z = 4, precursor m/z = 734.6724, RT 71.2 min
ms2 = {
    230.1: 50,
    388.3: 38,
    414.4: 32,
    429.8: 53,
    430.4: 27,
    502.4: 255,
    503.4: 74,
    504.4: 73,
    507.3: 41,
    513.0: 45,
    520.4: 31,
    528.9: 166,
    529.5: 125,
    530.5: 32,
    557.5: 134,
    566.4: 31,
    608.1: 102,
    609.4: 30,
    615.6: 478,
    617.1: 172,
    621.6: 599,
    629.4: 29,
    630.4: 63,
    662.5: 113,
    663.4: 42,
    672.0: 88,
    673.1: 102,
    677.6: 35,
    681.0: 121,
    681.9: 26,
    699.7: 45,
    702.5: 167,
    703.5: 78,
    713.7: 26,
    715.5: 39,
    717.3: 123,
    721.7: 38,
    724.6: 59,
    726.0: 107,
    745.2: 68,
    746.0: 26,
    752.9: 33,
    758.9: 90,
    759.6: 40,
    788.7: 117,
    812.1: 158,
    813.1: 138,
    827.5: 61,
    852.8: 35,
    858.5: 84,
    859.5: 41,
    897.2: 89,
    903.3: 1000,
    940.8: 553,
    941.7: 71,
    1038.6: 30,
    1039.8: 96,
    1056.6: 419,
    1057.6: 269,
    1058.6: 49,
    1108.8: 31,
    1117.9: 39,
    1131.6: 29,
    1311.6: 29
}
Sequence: [TMTpro]-AQPTPSSSATQSK[TMTpro]PTPVK[TMTpro]PN, probability 0.99
Elemental formula: C110[13C]21H218N28[15N]6O40
Precursor mass error: +0.3 ppm
Matched intensity: 53%
Bond coverage: 9 of 19
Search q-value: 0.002
Protein's organism: Homo sapiens
Order taken from the database: A1-T4, P5-A9, P14-T15, P16-V17, P19-N20
Labelled peaks: y2 +PN = 230.1 | y3 +K[TMTpro] = 662.5 | y5 +PV = 858.5 | y5(2+) = 429.8 | y7 +PT = 1056.6 | y7(2+) = 528.9 | y9(2+) +SK[TMTpro] = 788.7 | y10(2+) +Q = 852.8 | y11(2+) +T = 903.3 | y16(2+) = 1117.9 | b4 = 702.5 | b9 = 1131.6 | b10(2+) +T = 617.1 | b11(2+) +Q = 681.0 | b12(2+) +S = 724.6 | b13(2+) +K[TMTpro] = 940.8 | b15(2+) +PT = 1039.8 | y7-H2O = 1038.6 | b10-H2O(2+) = 608.1 | b11-H2O(2+) = 672.0 | b12-H2O(2+) = 715.5 | y3 M+1 = 663.4 | b4 M+1 = 703.5 | y5 M+1 = 859.5 | y7 M+1 = 1057.6

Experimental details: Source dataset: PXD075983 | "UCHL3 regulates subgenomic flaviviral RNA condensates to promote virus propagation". The sample was taken from Homo sapiens. For digestion, trypsin was used. Note that the data were acquired on Q Exactive HF with CID fragmentation. The fragment scans are low resolution (about ±0.5 m/z).